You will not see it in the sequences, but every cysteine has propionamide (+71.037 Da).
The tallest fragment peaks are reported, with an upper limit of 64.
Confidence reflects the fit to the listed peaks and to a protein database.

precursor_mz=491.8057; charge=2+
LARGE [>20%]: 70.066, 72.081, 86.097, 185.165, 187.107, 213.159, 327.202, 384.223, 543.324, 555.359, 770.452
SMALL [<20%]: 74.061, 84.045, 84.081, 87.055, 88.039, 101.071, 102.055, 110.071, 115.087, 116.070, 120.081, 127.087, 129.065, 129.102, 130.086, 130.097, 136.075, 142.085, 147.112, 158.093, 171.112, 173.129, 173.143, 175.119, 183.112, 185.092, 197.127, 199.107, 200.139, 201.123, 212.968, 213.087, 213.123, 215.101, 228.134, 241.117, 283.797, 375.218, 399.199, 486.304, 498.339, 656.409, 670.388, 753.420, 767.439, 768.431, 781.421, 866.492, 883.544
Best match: VLNLGPITR (99%)
Mods: none; Calculated mass: 981.5971 Da; Cleavages seen: 6 of 8; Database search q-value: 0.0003; Protein: Uromodulin (UMOD, P48733); Residues: 600-608; Precursor neutral mass: 981.597 Da
Marked peaks: P immonium at 70.066; V immonium at 72.081; T immonium at 74.061; L/I immonium at 86.097; N immonium at 87.055; y1-NH3 at 158.093; internal LG at 171.112; y1 at 175.119; a2 at 185.165; internal LN-CO at 200.139; b2 at 213.159; internal LN at 228.134; b3 at 327.202; y4 at 486.304; y5 at 543.324; y6 at 656.409; y7-NH3 at 753.420; y7 at 770.452; y8 at 883.544

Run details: Biological source: Bos taurus. Experimental condition: strain: German Holstein; material: kidney cortex and medulla; medium: total mixed ration, 15% crude protein. Proteins were cut into peptides with trypsin. Spectra from Q Exactive HF.